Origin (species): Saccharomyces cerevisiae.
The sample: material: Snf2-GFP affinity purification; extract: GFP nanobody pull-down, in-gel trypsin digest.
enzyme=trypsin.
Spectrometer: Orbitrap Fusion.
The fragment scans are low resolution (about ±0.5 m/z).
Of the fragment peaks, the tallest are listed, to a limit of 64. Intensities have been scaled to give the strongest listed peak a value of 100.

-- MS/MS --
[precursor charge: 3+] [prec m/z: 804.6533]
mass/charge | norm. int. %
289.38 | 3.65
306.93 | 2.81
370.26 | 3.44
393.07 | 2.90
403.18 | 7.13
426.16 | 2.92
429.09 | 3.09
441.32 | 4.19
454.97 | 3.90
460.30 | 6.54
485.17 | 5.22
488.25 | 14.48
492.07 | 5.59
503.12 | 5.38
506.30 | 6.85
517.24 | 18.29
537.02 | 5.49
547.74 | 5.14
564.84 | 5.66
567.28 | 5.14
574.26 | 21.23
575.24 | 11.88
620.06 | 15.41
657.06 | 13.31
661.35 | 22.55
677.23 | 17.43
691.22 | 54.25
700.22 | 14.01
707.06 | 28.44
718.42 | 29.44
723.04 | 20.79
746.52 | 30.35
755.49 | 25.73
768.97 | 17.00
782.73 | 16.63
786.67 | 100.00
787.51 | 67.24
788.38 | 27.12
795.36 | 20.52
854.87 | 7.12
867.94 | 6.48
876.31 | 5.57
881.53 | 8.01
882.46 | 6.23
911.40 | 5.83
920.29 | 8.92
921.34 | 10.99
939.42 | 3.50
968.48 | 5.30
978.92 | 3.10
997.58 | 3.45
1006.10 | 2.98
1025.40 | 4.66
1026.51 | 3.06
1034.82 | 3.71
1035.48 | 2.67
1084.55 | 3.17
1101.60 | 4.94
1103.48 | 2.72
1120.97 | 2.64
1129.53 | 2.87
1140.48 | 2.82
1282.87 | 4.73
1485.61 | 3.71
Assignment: GGGGGGYGSGGSSYGS(+27.99)GGGSYGSGGGGGGGR
Reliability: 0.55
Alternatives: GGGGGGYGS(+27.99)GGSSYGSGGGSYGSGGGGGGGR, probability 0.15; GGGGGGYGSGGSS(+27.99)YGSGGGSYGSGGGGGGGR, probability 0.05
The site of the modification is ambiguous.
Observed mass: 2410.938 Da
Marked peaks for the first candidate:
y10	718.42
y9	661.35
y8	574.26
b19++	723.04
y7	517.24
b7-H2O	488.25
y10-H2O	700.22
b13-NH3	921.34
b23++ or b13-H2O	920.29
y11	881.53
y5	403.18
b7	506.30
y6	460.30
b22++	876.31
y12	968.48
y13	1025.40
y11++	441.32
b24-H2O++	939.42
y13 iso1	1026.51
y25++	1035.48
y28++	1120.97